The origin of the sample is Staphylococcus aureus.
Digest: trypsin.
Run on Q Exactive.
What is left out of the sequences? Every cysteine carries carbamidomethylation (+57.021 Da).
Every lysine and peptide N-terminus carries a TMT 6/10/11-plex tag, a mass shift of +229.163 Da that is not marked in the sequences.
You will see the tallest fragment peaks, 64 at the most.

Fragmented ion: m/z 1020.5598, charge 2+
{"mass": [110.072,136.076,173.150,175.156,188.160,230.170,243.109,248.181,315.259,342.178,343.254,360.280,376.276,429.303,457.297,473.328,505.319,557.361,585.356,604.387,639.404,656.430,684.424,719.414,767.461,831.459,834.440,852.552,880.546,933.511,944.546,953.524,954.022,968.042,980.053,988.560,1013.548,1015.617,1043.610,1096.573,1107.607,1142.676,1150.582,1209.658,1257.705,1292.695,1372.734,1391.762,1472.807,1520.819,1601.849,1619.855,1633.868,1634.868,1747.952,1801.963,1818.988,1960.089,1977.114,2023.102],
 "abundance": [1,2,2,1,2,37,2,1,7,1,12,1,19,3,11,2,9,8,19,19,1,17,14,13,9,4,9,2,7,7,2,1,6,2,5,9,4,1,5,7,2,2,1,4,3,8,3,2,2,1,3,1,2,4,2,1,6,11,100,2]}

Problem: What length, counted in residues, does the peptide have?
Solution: Length: 13 residues.

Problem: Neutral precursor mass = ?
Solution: A neutral mass of 2039.105 Da follows from (m/z − 1.00728) × 2.

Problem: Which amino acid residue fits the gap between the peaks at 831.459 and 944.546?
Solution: Observed 113.087, residue mass 113.084, matched to leucine or isoleucine (L/I).

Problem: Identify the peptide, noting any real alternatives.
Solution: LNQVM(ox)LYVDDVEK [99%]

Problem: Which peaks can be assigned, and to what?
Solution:
ion	m/z
imm. Y	136.076
tag ion	230.170
a1	315.259
internal-NQV	342.178
b1	343.254
y1	376.276
a2	429.303
b2	457.297
y2	505.319
a3	557.361
b3	585.356
y3	604.387
a4	656.430
b4	684.424
y4	719.414
b5-CH4SO	767.461
b5	831.459
y5	834.440
b6-CH4SO	880.546
y6	933.511
b6	944.546
precursor-CH4SO²⁺	988.560
b7-CH4SO	1043.610
y7	1096.573
b7	1107.607
b8-CH4SO	1142.676
y8	1209.658
b9-CH4SO	1257.705
y9-CH4SO	1292.695
b10-CH4SO	1372.734
y10-CH4SO	1391.762
y12-CH4SO	1633.868

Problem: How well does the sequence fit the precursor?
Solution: Compared with the calculated m/z (1020.5580), the error amounts to +1.8 ppm.

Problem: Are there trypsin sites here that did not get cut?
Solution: None present.